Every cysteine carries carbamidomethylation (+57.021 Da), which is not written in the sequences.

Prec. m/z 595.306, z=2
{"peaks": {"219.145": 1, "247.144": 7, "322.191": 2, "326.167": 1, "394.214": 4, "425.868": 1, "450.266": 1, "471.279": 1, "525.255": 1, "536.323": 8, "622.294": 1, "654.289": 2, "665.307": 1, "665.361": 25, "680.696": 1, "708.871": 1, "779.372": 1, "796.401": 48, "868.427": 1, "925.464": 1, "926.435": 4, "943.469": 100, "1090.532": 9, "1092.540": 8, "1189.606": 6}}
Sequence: VFFMEK[hydroxyisobutyryl]FR, fairly high, 90%
Modified residues: hydroxyisobutyrylation on K6 | Calculated mass: 1188.6002 Da | Share of listed intensity explained: 93% | Bond coverage: 6 of 7 | Protein: Lysosomal dipeptide transporter MFSD1 (Mfsd1, Q9DC37) | Residues whose order the peaks leave open: F7-R8
Labelled peaks: [(322.191, "y2"), (536.323, "y3"), (665.361, "y4"), (796.401, "y5"), (943.469, "y6"), (1090.532, "y7"), (247.144, "b2"), (394.214, "b3"), (525.255, "b4"), (654.289, "b5"), (868.427, "b6"), (779.372, "y5-NH3"), (925.464, "y6-H2O"), (926.435, "y6-NH3"), (1189.606, "precursor"), (622.294, "internal FMEK[hydroxyisobutyryl]")]

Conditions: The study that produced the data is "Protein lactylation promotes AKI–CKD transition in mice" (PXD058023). Source organism: Mus musculus. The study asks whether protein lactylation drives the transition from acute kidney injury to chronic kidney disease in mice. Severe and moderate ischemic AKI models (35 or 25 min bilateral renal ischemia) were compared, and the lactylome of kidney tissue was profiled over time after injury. Enzymatic digestion was performed using trypsin. Instrument for these spectra: timsTOF Pro. The software merged each recognised isotope cluster into one peak at charge 1.